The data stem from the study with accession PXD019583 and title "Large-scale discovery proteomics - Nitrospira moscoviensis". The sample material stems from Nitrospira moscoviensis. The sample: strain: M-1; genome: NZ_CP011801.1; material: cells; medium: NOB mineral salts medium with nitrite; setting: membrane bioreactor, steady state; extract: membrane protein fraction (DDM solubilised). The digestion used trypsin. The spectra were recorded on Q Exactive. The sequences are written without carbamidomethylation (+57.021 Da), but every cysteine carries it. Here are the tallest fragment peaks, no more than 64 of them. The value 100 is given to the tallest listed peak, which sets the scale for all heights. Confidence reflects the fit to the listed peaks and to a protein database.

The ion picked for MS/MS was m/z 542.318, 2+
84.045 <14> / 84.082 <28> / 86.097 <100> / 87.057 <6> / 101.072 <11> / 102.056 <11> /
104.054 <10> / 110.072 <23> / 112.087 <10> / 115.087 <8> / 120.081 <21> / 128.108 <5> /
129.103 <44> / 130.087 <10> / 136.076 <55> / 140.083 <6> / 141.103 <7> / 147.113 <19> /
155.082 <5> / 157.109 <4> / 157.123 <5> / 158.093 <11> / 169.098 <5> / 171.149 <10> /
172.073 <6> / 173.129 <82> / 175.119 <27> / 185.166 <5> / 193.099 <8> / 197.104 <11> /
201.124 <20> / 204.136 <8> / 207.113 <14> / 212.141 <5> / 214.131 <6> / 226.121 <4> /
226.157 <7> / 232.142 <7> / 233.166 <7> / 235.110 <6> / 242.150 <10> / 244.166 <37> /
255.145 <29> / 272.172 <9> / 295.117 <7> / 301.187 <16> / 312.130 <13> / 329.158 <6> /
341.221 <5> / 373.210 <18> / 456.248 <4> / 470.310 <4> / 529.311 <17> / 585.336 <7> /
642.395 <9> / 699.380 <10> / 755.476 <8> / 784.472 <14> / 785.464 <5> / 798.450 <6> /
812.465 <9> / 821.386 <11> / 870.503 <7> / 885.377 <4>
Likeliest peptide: GRDLISGIPR (prob. 0.99)
Modifications: none; Backbone bonds with an ion: 7 of 9; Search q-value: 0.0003
Peak assignments:
84.045 <14> unknown / 84.082 <28> unknown / 86.097 <100> L/I immonium / 87.057 <6> unknown / 101.072 <11> unknown / 102.056 <11> unknown /
104.054 <10> unknown / 110.072 <23> unknown / 112.087 <10> R-17 immonium / 115.087 <8> unknown / 120.081 <21> unknown / 128.108 <5> unknown /
129.103 <44> unknown / 130.087 <10> unknown / 136.076 <55> unknown / 140.083 <6> unknown / 141.103 <7> unknown / 147.113 <19> unknown /
155.082 <5> unknown / 157.109 <4> y_1-18 / 157.123 <5> unknown / 158.093 <11> y_1-17 / 169.098 <5> unknown / 171.149 <10> unknown /
172.073 <6> unknown / 173.129 <82> unknown / 175.119 <27> y_1 / 185.166 <5> unknown / 193.099 <8> unknown / 197.104 <11> b_2-17 /
201.124 <20> unknown / 204.136 <8> unknown / 207.113 <14> unknown / 212.141 <5> unknown / 214.131 <6> b_2 / 226.121 <4> unknown /
226.157 <7> unknown / 232.142 <7> unknown / 233.166 <7> unknown / 235.110 <6> unknown / 242.150 <10> unknown / 244.166 <37> unknown /
255.145 <29> y_2-17 / 272.172 <9> y_2 / 295.117 <7> unknown / 301.187 <16> unknown / 312.130 <13> b_3-17 / 329.158 <6> b_3 /
341.221 <5> unknown / 373.210 <18> unknown / 456.248 <4> unknown / 470.310 <4> unknown / 529.311 <17> y_5 / 585.336 <7> unknown /
642.395 <9> y_6 / 699.380 <10> b_7 / 755.476 <8> y_7 / 784.472 <14> a_8 / 785.464 <5> unknown / 798.450 <6> unknown /
812.465 <9> b_8 / 821.386 <11> unknown / 870.503 <7> y_8 / 885.377 <4> unknown